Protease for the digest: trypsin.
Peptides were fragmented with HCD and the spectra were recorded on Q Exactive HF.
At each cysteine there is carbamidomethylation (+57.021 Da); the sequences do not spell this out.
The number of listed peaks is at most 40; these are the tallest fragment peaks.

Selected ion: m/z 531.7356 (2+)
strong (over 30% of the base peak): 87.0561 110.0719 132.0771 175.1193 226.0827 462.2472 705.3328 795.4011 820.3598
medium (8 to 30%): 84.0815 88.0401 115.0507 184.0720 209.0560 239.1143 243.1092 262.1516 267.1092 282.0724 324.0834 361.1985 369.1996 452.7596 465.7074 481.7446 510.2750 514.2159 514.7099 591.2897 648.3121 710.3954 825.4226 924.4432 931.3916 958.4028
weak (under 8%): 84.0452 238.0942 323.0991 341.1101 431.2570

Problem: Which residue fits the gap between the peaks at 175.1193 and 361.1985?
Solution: The separation is 186.0792, consistent with tryptophan (W) at residue mass 186.0793.

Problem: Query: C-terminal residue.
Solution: Arginine (R)

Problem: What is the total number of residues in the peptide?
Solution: The peptide has 9 residues.

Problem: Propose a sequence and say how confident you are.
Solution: NQDGGETWR
Confidence in the match: near certain
Runners-up: none found

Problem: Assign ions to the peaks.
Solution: 705.3328 [y6]; 820.3598 [y7]; 175.1193 [y1]; 226.0827 [b2-NH3]; 87.0561 [a1]; 462.2472 [y3]; 88.0401 [imm. D]; 243.1092 [b2]; 648.3121 [y5]; 465.7074 [y8-H2O++]; 361.1985 [y2]; 115.0507 [internal GG]; 591.2897 [y4]; 931.3916 [y8-NH3]; 84.0452 [imm. E-H2O]; 341.1101 [b3-NH3]

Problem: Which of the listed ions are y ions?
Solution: y1, y2, y3, y4, y5, y6 and y7.

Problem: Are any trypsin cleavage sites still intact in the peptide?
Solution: No site was missed.